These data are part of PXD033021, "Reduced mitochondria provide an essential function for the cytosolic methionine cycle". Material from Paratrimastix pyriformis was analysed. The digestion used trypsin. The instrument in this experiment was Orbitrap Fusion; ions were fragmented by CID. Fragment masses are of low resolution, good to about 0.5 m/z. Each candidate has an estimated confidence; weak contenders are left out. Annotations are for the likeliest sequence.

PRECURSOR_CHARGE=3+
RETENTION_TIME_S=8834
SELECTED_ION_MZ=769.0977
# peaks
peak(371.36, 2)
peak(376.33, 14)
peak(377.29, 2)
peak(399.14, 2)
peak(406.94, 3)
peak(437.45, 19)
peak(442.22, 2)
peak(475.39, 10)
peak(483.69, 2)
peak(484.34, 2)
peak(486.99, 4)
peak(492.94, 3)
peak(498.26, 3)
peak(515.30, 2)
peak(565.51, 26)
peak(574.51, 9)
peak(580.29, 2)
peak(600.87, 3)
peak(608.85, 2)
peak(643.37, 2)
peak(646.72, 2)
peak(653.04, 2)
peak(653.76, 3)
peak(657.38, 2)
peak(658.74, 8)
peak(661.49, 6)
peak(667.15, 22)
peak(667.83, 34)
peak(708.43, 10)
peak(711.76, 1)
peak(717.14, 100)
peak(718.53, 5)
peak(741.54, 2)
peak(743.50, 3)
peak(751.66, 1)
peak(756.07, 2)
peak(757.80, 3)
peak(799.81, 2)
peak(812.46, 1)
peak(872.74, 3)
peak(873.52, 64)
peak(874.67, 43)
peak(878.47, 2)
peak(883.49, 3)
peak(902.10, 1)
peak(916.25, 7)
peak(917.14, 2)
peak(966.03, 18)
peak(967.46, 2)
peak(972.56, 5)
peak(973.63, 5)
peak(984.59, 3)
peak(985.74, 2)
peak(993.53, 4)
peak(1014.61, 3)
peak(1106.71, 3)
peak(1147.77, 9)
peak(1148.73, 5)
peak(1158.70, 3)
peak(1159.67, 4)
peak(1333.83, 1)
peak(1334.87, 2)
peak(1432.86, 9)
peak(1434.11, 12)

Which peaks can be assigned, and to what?
376.33 y(1)+, 475.39 y(2)+, 873.52 y(5)+, 437.45 y(5)++, 972.56 y(6)+, 486.99 y(6)++, 1158.70 y(7)+, 883.49 b(7)+, 984.59 b(8)+, 492.94 b(8)++, 1147.77 b(9)+, 574.51 b(9)++, 1333.83 b(10)+, 667.83 b(10)++, 1432.86 b(11)+, 717.14 b(11)++, 916.25 b(14)++, 565.51 b(9)-H2O++, 377.29 y(1)+ isotope, 874.67 y(5)+ isotope, 985.74 b(8)+ isotope, 1148.73 b(9)+ isotope

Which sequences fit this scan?
(+229.16)-LVANNAATYWVPDWVK(+229.16)
Certainty: firm, 99%

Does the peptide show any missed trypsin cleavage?
There are none.

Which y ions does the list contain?
y1, y2, y5, y6 and y7.

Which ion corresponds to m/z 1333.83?
That peak, m/z 1333.83, is b(10)+: the first 10 residues (LVANNAATYW), charge 1+.